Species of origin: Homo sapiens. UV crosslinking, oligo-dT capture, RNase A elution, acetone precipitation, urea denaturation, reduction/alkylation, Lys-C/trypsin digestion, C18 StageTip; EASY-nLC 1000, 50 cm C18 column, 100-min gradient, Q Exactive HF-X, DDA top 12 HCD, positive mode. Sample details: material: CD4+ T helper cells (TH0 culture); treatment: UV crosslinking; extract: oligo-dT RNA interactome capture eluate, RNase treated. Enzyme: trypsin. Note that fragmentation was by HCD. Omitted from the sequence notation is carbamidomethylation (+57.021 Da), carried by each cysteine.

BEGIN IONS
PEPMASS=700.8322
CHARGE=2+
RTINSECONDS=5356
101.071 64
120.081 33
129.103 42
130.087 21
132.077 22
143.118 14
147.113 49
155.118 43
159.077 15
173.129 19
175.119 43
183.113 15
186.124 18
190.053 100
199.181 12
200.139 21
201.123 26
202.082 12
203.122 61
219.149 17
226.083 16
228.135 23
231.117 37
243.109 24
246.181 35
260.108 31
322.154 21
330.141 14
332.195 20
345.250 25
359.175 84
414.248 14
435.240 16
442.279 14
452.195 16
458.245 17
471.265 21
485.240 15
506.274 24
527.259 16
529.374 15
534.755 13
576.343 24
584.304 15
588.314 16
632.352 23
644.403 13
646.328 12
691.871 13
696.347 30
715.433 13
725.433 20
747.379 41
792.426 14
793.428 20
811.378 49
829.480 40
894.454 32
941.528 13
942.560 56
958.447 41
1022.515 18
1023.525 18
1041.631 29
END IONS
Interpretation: ISNQFDW[+3.9949]ALM[+15.9949]R, probability 0.90
Modifications: oxidation to kynurenine on W7 and oxidation on M10
Formula: C61H93N17O19S
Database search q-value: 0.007
Order taken from the database: I1-S2, N3-Q4
Fragment annotation:
101.07	imm. Q
120.08	imm. F
173.13	a2
175.12	y1
183.11	b2-H2O
201.12	b2
322.15	y2
435.24	y3
442.28	y4-CH4SO
506.27	y4
534.76	y8-H2O^2
632.35	y5-CH4SO
696.35	y5
747.38	y6-CH4SO
811.38	y6
958.45	y7